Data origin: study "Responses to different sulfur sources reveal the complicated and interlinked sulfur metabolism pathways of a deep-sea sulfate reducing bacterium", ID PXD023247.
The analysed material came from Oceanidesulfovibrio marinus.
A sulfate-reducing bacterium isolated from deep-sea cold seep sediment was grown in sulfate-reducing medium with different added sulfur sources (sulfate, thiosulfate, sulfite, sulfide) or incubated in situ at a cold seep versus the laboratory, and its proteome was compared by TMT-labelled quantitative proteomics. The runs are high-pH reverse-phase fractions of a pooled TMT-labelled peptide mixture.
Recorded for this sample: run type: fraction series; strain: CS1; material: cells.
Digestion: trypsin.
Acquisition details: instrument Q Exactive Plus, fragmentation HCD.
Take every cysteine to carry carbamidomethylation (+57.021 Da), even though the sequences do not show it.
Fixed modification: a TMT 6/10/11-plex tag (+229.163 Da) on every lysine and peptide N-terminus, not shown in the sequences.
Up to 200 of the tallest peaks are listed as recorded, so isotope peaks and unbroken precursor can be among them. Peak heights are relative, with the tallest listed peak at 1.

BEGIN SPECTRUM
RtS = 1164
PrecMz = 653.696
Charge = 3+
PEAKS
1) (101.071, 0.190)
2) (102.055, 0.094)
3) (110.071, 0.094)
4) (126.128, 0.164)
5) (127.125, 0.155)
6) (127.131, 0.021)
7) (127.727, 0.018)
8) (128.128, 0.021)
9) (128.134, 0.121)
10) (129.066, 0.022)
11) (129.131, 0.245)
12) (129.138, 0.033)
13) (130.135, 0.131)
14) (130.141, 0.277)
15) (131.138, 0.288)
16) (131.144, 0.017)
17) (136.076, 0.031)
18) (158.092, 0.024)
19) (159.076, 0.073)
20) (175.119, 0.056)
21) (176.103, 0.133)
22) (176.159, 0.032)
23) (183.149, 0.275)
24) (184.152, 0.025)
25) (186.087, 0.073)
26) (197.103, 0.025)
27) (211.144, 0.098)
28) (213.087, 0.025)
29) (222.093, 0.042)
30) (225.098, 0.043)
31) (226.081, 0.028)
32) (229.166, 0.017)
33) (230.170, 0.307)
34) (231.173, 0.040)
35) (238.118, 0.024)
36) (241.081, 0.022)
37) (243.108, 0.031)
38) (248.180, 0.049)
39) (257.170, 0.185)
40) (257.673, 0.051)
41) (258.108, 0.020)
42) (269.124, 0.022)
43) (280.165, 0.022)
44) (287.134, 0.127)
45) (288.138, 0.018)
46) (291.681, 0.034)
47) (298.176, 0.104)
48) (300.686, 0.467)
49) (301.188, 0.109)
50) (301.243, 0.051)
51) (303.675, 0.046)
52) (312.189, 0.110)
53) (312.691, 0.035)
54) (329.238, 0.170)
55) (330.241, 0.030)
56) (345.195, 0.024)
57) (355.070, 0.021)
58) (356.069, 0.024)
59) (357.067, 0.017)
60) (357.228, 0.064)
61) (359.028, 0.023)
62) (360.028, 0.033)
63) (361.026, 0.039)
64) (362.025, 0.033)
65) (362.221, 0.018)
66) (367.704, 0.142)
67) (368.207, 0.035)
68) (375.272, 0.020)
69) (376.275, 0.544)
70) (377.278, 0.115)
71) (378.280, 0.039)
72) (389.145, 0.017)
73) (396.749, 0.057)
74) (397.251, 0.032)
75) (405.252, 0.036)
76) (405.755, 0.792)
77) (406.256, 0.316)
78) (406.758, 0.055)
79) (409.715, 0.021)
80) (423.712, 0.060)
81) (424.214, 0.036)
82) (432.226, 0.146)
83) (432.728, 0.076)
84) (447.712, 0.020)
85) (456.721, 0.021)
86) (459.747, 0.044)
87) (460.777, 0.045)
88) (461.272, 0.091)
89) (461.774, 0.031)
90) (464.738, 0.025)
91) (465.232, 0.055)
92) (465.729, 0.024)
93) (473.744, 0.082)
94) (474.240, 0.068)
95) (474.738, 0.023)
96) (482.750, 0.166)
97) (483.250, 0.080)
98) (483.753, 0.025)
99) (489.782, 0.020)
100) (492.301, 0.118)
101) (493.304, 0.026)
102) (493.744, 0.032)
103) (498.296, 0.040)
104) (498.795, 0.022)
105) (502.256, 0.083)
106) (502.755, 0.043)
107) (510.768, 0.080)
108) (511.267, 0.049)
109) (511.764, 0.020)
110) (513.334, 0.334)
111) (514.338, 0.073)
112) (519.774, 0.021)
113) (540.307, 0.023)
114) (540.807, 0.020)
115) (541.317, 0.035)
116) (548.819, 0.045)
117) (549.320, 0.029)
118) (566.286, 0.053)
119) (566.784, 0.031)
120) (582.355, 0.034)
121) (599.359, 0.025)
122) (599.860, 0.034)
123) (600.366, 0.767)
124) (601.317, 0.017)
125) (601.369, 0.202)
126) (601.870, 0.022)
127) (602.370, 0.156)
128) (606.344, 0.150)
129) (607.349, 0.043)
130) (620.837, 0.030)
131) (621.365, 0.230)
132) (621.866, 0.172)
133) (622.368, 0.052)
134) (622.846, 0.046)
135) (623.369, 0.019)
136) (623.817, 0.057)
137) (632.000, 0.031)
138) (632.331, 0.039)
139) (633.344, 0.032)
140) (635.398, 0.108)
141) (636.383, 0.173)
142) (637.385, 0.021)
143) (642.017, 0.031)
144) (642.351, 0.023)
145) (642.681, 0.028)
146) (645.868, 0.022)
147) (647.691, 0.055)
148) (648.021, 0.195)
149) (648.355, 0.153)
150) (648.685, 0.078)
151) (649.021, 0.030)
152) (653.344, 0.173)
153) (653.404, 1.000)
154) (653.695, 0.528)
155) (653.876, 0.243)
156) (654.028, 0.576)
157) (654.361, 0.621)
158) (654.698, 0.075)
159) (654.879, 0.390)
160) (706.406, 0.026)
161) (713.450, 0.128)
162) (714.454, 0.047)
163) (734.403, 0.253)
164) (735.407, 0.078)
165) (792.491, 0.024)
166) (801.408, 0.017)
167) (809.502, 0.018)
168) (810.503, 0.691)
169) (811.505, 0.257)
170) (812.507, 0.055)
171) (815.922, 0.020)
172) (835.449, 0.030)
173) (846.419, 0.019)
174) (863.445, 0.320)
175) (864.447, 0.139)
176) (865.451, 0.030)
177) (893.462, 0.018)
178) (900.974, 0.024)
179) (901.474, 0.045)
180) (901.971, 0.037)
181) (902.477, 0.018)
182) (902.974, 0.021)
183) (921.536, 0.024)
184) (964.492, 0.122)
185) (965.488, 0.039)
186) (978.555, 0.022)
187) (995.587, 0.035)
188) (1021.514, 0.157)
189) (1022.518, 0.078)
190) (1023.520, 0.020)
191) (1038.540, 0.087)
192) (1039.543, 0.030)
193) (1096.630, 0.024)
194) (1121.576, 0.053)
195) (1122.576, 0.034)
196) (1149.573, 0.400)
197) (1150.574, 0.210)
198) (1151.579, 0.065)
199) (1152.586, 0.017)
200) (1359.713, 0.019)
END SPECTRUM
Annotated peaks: 405.755 is y5 2+; 600.366 is y3; 810.503 is y5; 654.361 is prec 3+ M+2; 654.028 is prec 3+ M+1; 376.275 is y1; 653.695 is prec 3+; 300.686 is y3 2+; 1149.573 is b8; 513.334 is y2; 863.445 is b5; 406.256 is y5 2+ M+1; 230.170 is whole tag; 131.138 is tag reporter; 130.141 is tag reporter; 183.149 is int. PI-CO; 811.505 is y5 M+1; 734.403 is b4; 129.131 is tag reporter; 1150.574 is b8 M+1; 601.369 is y3 M+1; 648.021 is prec-NH3 3+; 101.071 is imm Q; 257.170 is y2 2+; 329.238 is b1; 126.128 is tag reporter; 1021.514 is b7; 602.370 is y3 M+2; 127.125 is tag reporter; 648.355 is prec-NH3 3+ M+1; 606.344 is b3; 864.447 is b5 M+1; 130.135 is tag reporter; 713.450 is y4; 287.134 is int. TGQ; 964.492 is b6; 128.134 is tag reporter; 492.301 is b2; 377.278 is y1 M+1; 301.188 is y3 2+ M+1; 298.176 is int. PIS; 211.144 is int. PI; 110.071 is imm H; 102.055 is imm E; 461.272 is y6-NH3 2+; 648.685 is prec-NH3 3+ M+2; 735.407 is b4 M+1; 1022.518 is b7 M+1; 654.698 is prec 3+ M+3; 186.087 is int. GQ; 159.076 is int. TG; 514.338 is y2 M+1; 1151.579 is b8 M+2; 357.228 is y4 2+; 396.749 is y5-H2O 2+; 647.691 is prec-H2O 3+; 812.507 is y5 M+2; 406.758 is y5 2+ M+2; 1121.576 is a8; 257.673 is y2 2+ M+1; 301.243 is a1; 714.454 is y4 M+1; 548.819 is y8 2+; 460.777 is y6-H2O 2+; 225.098 is int. SH; 607.349 is b3 M+1; 498.296 is y7 2+; 231.173 is whole tag M+1; 965.488 is b6 M+1; 378.280 is y1 M+2; 995.587 is y7; 1122.576 is a8 M+1; 291.681 is y3-H2O 2+; 582.355 is y3-H2O; 129.138 is tag reporter; 397.251 is y5-H2O 2+ M+1; 243.108 is int. NQ; 136.076 is imm Y; 461.774 is y6-NH3 2+ M+1; 649.021 is prec-NH3 3+ M+3; 835.449 is a5; 865.451 is b5 M+2; 330.241 is b1 M+1; 549.320 is y8 2+ M+1; 706.406 is a4; 493.304 is b2 M+1; 184.152 is int. PI-CO M+1; 197.103 is int. SH-CO; 1096.630 is y8; 921.536 is y6-NH3; 792.491 is y5-H2O; 158.092 is int. GQ-CO; 540.307 is y8-NH3 2+; 498.795 is y7 2+ M+1; 280.165 is int. PIS-H2O; 269.124 is int. TGQ-H2O; 978.555 is y7-NH3; 128.128 is tag reporter; 127.131 is tag reporter; 1023.520 is b7 M+2; 489.782 is y7-NH3 2+; 540.807 is y8-NH3 2+ M+1; 815.922 is y12 2+; 258.108 is int. QE; 1359.713 is b10; 846.419 is b5-NH3; 288.138 is int. TGQ M+1; 131.144 is tag reporter; 1152.586 is b8 M+3
Rank 1: VYNQETGQPISHK (0.99)
Monoisotopic mass: 1958.0627 Da | Explained intensity: 71% | Bonds covered: 12 of 12 | Precursor neutral mass: 1958.066 Da | Order not fixed by the main ion series: none